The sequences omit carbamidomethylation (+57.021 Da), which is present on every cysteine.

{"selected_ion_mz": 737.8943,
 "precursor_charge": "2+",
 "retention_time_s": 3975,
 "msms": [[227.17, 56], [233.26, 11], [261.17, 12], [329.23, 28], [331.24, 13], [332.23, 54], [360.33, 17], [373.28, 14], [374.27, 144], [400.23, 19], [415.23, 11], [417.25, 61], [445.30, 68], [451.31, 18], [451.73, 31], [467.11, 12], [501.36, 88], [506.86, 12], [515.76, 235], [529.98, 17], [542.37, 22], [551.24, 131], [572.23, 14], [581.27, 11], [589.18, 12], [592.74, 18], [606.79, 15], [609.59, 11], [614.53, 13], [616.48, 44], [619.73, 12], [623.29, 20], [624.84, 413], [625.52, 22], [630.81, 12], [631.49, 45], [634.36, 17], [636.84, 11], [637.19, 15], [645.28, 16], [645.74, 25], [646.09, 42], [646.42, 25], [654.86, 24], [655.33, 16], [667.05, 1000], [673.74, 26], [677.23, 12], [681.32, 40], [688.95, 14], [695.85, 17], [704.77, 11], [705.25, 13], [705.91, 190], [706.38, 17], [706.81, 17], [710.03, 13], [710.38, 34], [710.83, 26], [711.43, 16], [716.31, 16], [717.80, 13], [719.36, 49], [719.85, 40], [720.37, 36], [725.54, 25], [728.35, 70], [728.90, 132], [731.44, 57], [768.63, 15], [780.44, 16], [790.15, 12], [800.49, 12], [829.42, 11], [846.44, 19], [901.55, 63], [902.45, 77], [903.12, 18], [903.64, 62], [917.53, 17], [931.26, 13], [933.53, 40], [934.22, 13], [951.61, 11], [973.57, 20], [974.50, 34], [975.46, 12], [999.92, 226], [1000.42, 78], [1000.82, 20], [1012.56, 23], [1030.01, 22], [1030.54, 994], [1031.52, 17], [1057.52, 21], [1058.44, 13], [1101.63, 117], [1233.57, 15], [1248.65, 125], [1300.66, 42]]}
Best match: LIFAPSDDDKVVR (confidence 99%)
Modified residues: none | Formula: C66H107N17O21 | Error: -5.9 ppm | Share of listed intensity explained: 48% | Taxon: Prymnesium parvum | Neutral mass: 1473.774 Da | Order not fixed by the main ion series: S6-D7, K10-V12
Peak annotations: y4 (501.36); y5 (616.48); y6 (731.44); y8 (933.53); y9 (1030.54); y9 2+ (515.76); y10 (1101.63); y10 2+ (551.24); y11 (1248.65); y11 2+ (624.84); y12 2+ (681.32); b2 (227.17); b3 (374.27); b4 (445.30); b5 (542.37); b9 (974.50); b12 (1300.66); y9-H2O (1012.56); a4 (417.25); prec-H2O 2+ (728.90); b9 iso1 (975.46); y9 iso1 (1031.52)

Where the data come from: Source organism: Prymnesium parvum. Lyophilized cells lysed in urea/SDS buffer, sonicated, reduced (DTT), alkylated (IAA), trypsin digested; nanoLC C18 (150 mm) 183-min gradient, Orbitrap Fusion positive mode, data-dependent HCD with ion-trap MS2. Experimental condition: strain: 12B1; material: lyophilized cell pellet; extract: tryptic peptides (urea/SDS lysate). Protease: trypsin. Fragmentation by CID; spectra measured on Orbitrap Fusion. Fragments were measured at unit resolution, so match them within 0.5 m/z.